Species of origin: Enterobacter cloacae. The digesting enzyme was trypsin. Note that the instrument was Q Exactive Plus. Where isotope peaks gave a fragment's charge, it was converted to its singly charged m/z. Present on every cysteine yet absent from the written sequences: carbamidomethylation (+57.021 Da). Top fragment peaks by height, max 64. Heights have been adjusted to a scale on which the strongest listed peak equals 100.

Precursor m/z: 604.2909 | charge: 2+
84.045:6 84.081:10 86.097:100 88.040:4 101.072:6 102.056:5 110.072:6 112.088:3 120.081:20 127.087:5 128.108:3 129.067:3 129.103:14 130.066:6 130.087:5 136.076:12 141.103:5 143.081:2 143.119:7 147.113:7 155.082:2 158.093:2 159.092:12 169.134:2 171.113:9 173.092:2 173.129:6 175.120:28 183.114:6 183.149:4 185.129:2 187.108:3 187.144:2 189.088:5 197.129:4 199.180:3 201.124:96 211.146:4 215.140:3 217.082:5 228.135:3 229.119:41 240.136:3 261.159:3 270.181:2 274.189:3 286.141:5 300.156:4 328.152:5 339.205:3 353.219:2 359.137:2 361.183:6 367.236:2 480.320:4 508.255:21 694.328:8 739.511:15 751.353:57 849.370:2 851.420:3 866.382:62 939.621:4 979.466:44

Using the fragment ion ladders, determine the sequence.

The precursor, m/z 604.2909 with charge state 2+, has neutral mass 1206.567 Da.

y ions in order from the C-terminus, measured from water plus a proton (19.018):
y1 175.120: +156.102 = R
y 361.183: +186.063 = a gap, perhaps W, or A + D, or E + G
y 508.255: +147.072 = F
y 694.328: +186.073 = W
y 751.353: +57.025 = G
y 866.382: +115.029 = D
y 979.466: +113.084 = L/I
MH+ - last y ion: 228.11 = a gap, perhaps D + L/I, or E + V, or M + P

These steps get as far as [228.11]LDGWF[186.063]R, leaving the gaps open. L = Leu or Ile.

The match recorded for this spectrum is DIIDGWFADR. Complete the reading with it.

228.11: DI, 228.111 by calculation
186.063: AD, 186.064 by calculation
Calculated mass 1206.567 Da; observed 1206.567 Da.

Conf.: firm, 99%
Peak annotations: immonium L/I (86.097), a2+ (201.124), y7+ (866.382), y6+ (751.353), y8+ (979.466), b2+ (229.119), y1+ (175.120), y4+ (508.255), immonium F (120.081), immonium W (159.092), y5+ (694.328), y3+ (361.183), internal IDG (286.141), a1+ (88.040), immonium R-NH3 (112.088), y1-NH3+ (158.093), internal DGW (359.137)